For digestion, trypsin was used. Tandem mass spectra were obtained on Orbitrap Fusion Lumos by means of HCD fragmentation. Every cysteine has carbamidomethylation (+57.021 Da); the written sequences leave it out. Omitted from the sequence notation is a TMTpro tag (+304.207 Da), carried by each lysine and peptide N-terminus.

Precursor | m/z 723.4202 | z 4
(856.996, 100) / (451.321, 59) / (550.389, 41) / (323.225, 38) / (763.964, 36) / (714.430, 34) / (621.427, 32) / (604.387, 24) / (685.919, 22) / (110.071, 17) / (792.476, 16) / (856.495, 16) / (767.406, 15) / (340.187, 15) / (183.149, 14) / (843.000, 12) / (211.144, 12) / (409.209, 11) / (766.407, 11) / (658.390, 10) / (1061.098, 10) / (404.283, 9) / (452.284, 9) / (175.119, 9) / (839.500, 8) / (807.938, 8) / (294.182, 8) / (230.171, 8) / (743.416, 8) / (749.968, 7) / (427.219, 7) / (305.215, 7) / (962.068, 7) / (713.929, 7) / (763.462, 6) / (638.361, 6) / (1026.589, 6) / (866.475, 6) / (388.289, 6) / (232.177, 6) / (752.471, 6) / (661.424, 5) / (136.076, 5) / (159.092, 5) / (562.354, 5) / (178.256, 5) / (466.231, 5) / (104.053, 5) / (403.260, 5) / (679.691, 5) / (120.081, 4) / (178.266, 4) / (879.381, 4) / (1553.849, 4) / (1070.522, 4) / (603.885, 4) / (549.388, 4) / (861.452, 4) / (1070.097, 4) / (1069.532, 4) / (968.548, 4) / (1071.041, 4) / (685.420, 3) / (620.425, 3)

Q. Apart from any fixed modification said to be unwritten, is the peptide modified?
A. No, there is none to report.

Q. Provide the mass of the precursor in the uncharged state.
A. That works out to 2889.652 Da: (m/z − 1.00728) × 4.

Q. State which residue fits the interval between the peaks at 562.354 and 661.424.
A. With a residue mass of 99.068, valine (V) matches the gap of 99.070.

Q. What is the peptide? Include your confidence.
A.
1. VTGVNKYGVGEPLESMAVK (0.99)

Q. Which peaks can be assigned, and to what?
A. 104.053 [M immonium] | 136.076 [Y immonium] | 183.149 [internal PL-CO] | 211.144 [internal PL] | 305.215 [intact tag] | 340.187 [internal EPL] | 404.283 [b1+] | 427.219 [internal PLES] | 451.321 [y1+] | 550.389 [y2+] | 562.354 [b3+] | 604.387 [b6++] | 621.427 [y3+] | 661.424 [b4+] | 685.919 [b7++] | 714.430 [b8++] | 752.471 [y4+] | 763.964 [b9++] | 792.476 [b10++] | 839.500 [y5+] | 856.996 [b11++] | 962.068 [b13++] | 968.548 [y6+] | 1026.589 [b14++] | 1061.098 [b15-H2O++] | 1070.097 [b15++]

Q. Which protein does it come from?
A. Titin (Ttn, A2ASS6), residues 27746 to 27764.

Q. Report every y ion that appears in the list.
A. y1, y2, y3, y4, y5 and y6.

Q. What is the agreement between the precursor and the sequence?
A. Error +2.1 ppm vs. calculated m/z 723.4187.

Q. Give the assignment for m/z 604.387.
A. That's b6++ at m/z 604.387, in other words the first 6 residues (VTGVNK), charge 2+.